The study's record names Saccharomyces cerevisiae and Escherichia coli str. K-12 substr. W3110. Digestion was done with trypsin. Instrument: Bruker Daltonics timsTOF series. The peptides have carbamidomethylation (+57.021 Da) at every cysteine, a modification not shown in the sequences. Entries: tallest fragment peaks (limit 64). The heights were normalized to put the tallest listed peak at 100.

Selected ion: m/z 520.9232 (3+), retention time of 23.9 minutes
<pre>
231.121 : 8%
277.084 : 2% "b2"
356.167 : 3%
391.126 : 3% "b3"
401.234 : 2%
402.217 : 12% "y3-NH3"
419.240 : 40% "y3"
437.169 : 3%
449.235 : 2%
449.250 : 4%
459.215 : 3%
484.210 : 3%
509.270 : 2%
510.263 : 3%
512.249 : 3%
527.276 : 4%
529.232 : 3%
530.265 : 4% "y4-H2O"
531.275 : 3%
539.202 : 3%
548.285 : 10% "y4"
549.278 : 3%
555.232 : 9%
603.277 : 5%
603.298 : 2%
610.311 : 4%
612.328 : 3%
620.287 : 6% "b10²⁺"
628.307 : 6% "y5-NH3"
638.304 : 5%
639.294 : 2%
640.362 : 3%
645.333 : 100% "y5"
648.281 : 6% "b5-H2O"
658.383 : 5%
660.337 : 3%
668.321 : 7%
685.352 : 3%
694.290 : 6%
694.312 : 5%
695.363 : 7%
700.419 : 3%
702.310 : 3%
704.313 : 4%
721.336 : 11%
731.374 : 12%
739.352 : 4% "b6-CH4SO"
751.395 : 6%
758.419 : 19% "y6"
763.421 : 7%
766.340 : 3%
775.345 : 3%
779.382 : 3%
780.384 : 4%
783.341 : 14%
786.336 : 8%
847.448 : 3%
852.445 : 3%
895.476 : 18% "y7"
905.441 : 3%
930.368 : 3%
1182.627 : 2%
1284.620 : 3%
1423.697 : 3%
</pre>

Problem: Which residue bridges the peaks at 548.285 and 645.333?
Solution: Peak-to-peak difference 97.048; matches proline (P), residue mass 97.053.

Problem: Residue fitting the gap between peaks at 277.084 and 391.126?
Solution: The difference is 114.042, which corresponds to asparagine (N), residue mass 114.043.

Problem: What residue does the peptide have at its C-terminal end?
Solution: Arginine, R.

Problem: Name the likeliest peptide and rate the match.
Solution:
#1 M(ox)ENFKHLPEPFR | almost certain

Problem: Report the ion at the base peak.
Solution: m/z 645.333 is due to y5, that is, the last 5 residues (PEPFR), charge 1+.

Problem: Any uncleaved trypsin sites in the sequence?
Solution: 1 in total, after K5.

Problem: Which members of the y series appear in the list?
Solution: y3, y4, y5, y6 and y7.